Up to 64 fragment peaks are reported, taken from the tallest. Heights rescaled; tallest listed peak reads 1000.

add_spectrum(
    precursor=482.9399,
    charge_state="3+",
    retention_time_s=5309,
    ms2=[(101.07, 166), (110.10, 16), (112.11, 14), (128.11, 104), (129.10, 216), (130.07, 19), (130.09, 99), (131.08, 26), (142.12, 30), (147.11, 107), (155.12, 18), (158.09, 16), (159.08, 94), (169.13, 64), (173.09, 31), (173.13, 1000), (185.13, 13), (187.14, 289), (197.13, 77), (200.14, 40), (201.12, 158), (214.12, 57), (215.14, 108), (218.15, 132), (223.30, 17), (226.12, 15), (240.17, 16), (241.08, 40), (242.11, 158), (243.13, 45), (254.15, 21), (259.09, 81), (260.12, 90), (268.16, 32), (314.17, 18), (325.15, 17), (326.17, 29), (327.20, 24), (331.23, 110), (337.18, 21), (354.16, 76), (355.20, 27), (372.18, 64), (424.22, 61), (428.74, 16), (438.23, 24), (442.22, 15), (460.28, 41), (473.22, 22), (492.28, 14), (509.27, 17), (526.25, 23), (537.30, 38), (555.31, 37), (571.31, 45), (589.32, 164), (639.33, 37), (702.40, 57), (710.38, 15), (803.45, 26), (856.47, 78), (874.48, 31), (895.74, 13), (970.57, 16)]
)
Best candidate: TVTGTLATIEEIAK (99%)
Modified residues: none
Chemical formula: C63H111N15O23
Precursor error: +0.1 ppm
Intensity explained: 78%
Backbone bonds with an ion: 9 of 13
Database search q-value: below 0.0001
Residues the ladder does not order: T1-V2, T3-L6
Fragment ions:
a2	173.13
internal-TL-CO	187.14
y1-H2O	129.10
y5	589.32
b2	201.12
internal-TGT-H2O	242.11
y2	218.15
y3	331.23
internal-TL	215.14
y1	147.11
y1-NH3	130.09
internal-TG	159.08
internal-TGT	260.12
internal-EE	259.09
y8-H2O	856.47
internal-TL-H2O	197.13
internal-IEE-H2O	354.16
internal-IEE	372.18
y6	702.40
internal-IE	243.13
y5-H2O	571.31
y4	460.28
y2-H2O	200.14
internal-EE-H2O	241.08
b6-H2O	555.31
y8	874.48
internal-AT	173.09
internal-TG-CO	131.08
y7	803.45
internal-EIA	314.17
y8-H2O^2+	428.74
internal-LA	185.13

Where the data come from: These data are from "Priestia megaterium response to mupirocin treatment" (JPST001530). Organism: Priestia megaterium NBRC 15308 = ATCC 14581. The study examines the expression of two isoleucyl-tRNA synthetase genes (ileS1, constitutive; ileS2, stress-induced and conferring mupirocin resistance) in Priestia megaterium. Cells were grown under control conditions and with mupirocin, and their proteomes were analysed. Recorded for this sample: strain: NBRC 15308 (ATCC 14581). The sample was digested using trypsin. For these measurements the instrument was Q Exactive.